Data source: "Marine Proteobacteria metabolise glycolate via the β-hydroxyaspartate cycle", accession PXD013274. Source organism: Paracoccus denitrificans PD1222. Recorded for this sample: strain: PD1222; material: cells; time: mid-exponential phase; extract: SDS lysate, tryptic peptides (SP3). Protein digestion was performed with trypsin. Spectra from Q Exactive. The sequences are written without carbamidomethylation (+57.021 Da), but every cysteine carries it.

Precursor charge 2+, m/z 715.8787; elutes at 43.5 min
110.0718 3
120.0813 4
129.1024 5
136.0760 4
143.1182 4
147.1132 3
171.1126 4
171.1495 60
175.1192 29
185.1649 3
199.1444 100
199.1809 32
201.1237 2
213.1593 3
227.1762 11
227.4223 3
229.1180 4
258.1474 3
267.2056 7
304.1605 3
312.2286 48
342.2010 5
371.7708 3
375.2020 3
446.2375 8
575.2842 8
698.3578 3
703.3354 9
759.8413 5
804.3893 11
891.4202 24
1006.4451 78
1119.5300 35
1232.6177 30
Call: VVLIDSTQEAAER (0.99)
Molecular formula: C60H103N17O23
Precursor error: +1.1 ppm
Cleavages seen: 11 of 12
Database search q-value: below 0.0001
Stretches of unproven order: none
Peak annotations: 171.15 -> a2, 175.12 -> y1, 185.16 -> int VL-CO, 199.14 -> b2, 199.18 -> int LI-CO, 201.12 -> int ID-CO, 213.16 -> int VL, 227.18 -> int LI, 229.12 -> int ID, 304.16 -> y2, 312.23 -> b3, 342.20 -> int LID, 375.20 -> y3, 446.24 -> y4, 575.28 -> y5, 703.34 -> y6, 804.39 -> y7, 891.42 -> y8, 1006.45 -> y9, 1119.53 -> y10, 1232.62 -> y11